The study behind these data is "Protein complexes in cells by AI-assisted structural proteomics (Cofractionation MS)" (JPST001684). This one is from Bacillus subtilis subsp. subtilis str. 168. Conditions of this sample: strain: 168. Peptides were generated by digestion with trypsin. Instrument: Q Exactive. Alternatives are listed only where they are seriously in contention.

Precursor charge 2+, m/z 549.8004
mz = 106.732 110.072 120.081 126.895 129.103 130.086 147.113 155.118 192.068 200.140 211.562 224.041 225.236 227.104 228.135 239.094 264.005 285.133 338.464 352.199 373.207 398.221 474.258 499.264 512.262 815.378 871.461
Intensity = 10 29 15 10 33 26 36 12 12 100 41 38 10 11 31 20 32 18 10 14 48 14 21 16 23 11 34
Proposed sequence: NIFHITPEK
Assignment confidence: confident
Molecular formula: C51H79N13O14; Theoretical neutral mass: 1097.5869 Da; Bond coverage: 5 of 8; Source protein: Probable phosphatase YqeG (yqeG, P54452); Position in protein: 14-22; Organism: Bacillus subtilis; Stretches of unproven order: N1-I2, F3-H4, P7-E8
Peak identities:
  110.072 H immonium
  120.081 F immonium
  129.103 y1-H2O
  130.086 y1-NH3
  147.113 y1
  200.140 a2
  227.104 int(PE)
  228.135 b2
  285.133 int(FH)
  352.199 int(HIT)
  373.207 y3
  398.221 int(IFH)
  474.258 y4
  499.264 int(FHIT)
  512.262 b4
  871.461 y7